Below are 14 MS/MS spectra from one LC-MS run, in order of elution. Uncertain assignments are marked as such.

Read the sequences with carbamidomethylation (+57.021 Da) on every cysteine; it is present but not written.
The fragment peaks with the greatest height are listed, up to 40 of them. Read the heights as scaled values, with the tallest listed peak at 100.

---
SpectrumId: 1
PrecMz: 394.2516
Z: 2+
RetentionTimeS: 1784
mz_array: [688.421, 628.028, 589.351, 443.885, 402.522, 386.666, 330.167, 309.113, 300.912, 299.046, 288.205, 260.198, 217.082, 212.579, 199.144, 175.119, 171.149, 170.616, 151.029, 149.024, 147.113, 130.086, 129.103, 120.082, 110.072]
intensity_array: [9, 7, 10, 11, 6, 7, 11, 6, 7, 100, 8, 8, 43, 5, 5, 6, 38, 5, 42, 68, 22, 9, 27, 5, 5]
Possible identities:
1. VVSEIIK (medium)
Annotated peaks:
147.113  y1+
260.198  y2+
589.351  y5+
688.421  y6+
199.144  b2+
129.103  y1-H2O+
130.086  y1-NH3+
171.149  a2+
330.167  SEI internal

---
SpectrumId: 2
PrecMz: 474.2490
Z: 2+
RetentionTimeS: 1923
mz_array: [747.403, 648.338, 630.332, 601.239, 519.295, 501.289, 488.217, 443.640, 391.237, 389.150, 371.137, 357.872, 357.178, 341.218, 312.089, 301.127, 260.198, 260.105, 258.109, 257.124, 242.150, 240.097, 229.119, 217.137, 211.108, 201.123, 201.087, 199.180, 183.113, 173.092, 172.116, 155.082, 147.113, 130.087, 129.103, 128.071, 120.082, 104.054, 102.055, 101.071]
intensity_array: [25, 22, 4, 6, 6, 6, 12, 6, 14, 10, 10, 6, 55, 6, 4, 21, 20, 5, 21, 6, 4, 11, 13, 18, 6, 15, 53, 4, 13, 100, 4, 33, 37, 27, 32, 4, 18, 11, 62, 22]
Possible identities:
1. AEVEQMIK (high)
Annotated peaks:
147.113  y1+
260.198  y2+
391.237  y3+
519.295  y4+
648.338  y5+
747.403  y6+
201.087  b2+
129.103  y1-H2O+
130.087  y1-NH3+
501.289  y4-H2O+
630.332  y5-H2O+
173.092  a2+
201.123  EV-CO internal
211.108  EV-H2O internal
229.119  EV internal
240.097  EQ-H2O internal
258.109  EQ internal
260.105  QM internal
357.178  VEQ internal
371.137  EQM-H2O internal
389.150  EQM internal
488.217  VEQM internal
101.071  imm(Q)
102.055  imm(E)
104.054  imm(M)

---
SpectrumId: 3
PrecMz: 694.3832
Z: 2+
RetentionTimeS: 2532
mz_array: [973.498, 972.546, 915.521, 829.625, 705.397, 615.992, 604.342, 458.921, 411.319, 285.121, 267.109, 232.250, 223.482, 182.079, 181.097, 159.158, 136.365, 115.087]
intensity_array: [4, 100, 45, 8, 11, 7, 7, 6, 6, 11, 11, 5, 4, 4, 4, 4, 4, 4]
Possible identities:
1. GGSTIGPITTTNLR (fairly high)
Annotated peaks:
604.342  y5+
705.397  y6+
915.521  y8+
972.546  y9+
285.121  b4-H2O+

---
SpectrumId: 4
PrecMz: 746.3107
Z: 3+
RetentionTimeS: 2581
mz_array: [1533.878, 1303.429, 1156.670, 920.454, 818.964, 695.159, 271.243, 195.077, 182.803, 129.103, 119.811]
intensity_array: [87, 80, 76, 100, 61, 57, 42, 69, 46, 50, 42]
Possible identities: none found

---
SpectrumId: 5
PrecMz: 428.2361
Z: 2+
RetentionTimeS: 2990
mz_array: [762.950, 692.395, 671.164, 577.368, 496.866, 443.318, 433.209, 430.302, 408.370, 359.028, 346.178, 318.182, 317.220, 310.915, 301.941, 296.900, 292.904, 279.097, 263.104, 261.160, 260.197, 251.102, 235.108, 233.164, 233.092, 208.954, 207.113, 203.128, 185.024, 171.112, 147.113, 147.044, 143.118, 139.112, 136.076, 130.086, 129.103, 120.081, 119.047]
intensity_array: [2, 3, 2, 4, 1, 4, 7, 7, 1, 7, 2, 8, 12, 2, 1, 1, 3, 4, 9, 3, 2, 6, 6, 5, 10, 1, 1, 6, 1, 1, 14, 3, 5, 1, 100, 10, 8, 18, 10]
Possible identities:
1. YDFIGLK (low)
2. YDFIGIK (low)
Annotated peaks for the first candidate:
147.113  y1+
260.197  y2+
317.220  y3+
430.302  y4+
577.368  y5+
692.395  y6+
279.097  b2+
129.103  y1-H2O+
130.086  y1-NH3+
251.102  a2+
143.118  IG-CO internal
171.112  IG internal
233.164  FI-CO internal
235.108  DF-CO internal
261.160  FI internal
263.104  DF internal
318.182  FIG internal
433.209  DFIG internal
120.081  imm(F)
136.076  imm(Y)

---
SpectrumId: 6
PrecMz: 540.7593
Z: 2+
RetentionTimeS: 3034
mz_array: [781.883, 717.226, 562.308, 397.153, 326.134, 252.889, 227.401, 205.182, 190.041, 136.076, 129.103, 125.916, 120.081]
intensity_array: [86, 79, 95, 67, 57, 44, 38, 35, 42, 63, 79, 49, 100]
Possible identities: unassigned

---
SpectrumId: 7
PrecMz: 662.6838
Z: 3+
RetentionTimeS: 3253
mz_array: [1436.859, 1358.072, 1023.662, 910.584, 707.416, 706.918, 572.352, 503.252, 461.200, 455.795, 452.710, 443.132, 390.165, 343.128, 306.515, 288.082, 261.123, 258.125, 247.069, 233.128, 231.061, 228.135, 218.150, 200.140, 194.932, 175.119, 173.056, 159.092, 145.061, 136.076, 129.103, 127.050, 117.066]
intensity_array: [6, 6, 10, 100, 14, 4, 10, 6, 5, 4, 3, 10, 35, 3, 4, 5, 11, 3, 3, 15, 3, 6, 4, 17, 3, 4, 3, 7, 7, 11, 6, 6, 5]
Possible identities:
1. GSGDDAAPYEIPLKGIVQR (fairly high)
Annotated peaks:
175.119  y1+
572.352  y5+
910.584  y8+
455.795  y8++
1023.662  y9+
706.918  y12++
145.061  b2+
127.050  b2-H2O+
117.066  a2+
173.056  GD internal
200.140  VQ-CO internal
228.135  VQ internal
231.061  DD internal
233.128  PY-CO internal
261.123  PY internal
288.082  GDD internal
390.165  PYE internal
461.200  APYE internal
503.252  PYEI internal
136.076  imm(Y)

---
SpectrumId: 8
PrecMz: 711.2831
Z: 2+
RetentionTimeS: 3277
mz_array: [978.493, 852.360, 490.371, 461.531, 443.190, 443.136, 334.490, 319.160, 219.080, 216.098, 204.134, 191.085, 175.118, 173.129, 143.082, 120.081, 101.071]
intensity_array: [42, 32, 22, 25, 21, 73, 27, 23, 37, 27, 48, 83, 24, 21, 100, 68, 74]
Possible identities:
1. SMGFM[Oxidation]MSEWDGK (fairly high)
Annotated peaks:
204.134  y2+
319.160  y3+
852.360  y7+
219.080  b2+
191.085  a2+
120.081  imm(F)

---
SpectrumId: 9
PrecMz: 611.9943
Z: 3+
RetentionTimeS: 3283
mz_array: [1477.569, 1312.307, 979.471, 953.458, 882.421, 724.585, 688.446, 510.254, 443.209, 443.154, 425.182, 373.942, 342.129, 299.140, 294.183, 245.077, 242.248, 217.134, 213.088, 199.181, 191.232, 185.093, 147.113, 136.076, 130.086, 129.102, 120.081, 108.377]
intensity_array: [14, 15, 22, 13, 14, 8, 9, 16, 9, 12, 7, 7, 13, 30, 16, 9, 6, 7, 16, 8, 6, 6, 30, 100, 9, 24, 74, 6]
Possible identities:
1. LIEQGGALVAGESVTDFK (fairly high)
Annotated peaks:
147.113  y1+
294.183  y2+
510.254  y4+
882.421  y8+
953.458  y9+
129.102  y1-H2O+
130.086  y1-NH3+
199.181  a2+
120.081  imm(F)

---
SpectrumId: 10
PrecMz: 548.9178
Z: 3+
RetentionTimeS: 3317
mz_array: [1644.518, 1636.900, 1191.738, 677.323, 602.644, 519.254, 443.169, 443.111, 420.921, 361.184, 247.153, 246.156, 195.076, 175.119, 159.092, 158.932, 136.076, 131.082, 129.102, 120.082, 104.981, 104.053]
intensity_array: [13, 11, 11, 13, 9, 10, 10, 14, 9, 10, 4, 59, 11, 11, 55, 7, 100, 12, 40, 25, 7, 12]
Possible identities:
1. ETGMSIWYSASADAR (fairly high)
Annotated peaks:
175.119  y1+
246.156  y2+
361.184  y3+
519.254  y5+
677.323  y7+
104.053  imm(M)
136.076  imm(Y)
159.092  imm(W)

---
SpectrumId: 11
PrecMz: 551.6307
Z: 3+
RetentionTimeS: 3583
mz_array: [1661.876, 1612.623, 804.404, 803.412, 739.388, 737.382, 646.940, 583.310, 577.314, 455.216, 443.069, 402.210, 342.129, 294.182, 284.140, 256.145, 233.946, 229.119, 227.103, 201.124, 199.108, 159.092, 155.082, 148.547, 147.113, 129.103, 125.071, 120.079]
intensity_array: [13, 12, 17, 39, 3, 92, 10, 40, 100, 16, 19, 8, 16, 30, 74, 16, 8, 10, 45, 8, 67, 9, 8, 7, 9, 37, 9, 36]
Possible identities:
1. KPEDLPGIPEPWFK (fairly high)
Annotated peaks:
147.113  y1+
294.182  y2+
577.314  y4+
803.412  y6+
402.210  y6++
583.310  b5+
737.382  b7+
129.103  y1-H2O+
227.103  b4-NH3++
155.082  PG internal
201.124  DL-CO internal
229.119  DL internal
256.145  PW-CO internal
284.140  PW internal
342.129  PED internal
455.216  PEDL internal
120.079  imm(F)
159.092  imm(W)

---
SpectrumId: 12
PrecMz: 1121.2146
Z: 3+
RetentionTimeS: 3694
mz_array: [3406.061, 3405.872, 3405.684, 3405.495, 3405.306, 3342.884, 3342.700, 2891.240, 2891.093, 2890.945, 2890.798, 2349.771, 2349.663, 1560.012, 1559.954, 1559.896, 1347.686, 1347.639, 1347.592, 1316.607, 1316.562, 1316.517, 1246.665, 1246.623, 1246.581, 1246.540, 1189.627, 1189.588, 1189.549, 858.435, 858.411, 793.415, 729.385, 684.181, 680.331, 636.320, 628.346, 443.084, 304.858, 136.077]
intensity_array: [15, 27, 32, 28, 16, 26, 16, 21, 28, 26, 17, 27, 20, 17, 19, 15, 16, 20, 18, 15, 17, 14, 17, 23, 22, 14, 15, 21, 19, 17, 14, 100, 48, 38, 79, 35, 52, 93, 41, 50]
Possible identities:
1. AAAESLHIPLQEGVYCQFTGPAYETPQEVR (fairly high)
Annotated peaks:
628.346  y5+
729.385  y6+
858.435  y7+
1189.588  y10+
1246.623  y11+
1347.639  y12+
680.331  b7+
793.415  b8+
136.077  imm(Y)

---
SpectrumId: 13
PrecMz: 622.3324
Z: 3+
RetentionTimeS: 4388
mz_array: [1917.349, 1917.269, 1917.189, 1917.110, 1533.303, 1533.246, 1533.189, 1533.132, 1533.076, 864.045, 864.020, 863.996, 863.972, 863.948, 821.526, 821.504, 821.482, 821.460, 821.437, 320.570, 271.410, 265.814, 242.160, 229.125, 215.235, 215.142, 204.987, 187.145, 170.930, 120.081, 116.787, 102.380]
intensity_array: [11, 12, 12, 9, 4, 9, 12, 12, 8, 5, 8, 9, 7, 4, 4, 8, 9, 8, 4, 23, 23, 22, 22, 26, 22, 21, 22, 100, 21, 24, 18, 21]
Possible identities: none found

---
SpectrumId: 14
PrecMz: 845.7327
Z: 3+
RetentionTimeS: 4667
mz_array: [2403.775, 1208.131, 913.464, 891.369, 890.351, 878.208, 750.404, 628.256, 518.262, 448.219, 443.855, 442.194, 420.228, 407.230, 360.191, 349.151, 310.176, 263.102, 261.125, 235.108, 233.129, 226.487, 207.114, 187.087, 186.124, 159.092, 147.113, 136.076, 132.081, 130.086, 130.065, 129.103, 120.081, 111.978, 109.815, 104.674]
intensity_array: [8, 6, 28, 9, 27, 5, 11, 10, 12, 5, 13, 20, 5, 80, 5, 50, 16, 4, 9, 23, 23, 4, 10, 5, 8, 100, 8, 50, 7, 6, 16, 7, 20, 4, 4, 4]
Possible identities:
1. YANVPGTADADFDWVYTLEPYK (fairly high)
Annotated peaks:
147.113  y1+
310.176  y2+
407.230  y3+
750.404  y6+
913.464  y7+
235.108  b2+
349.151  b3+
448.219  b4+
129.103  y1-H2O+
130.086  y1-NH3+
518.262  y4-H2O+
207.114  a2+
420.228  a4+
233.129  PY-CO internal
261.125  PY internal
263.102  DF internal
442.194  PGTAD internal
120.081  imm(F)
136.076  imm(Y)
159.092  imm(W)

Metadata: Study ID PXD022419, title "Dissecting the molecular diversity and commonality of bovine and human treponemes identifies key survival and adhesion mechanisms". Sample details: material: cell pellet. The digesting enzyme was trypsin. Instrument | Q Exactive.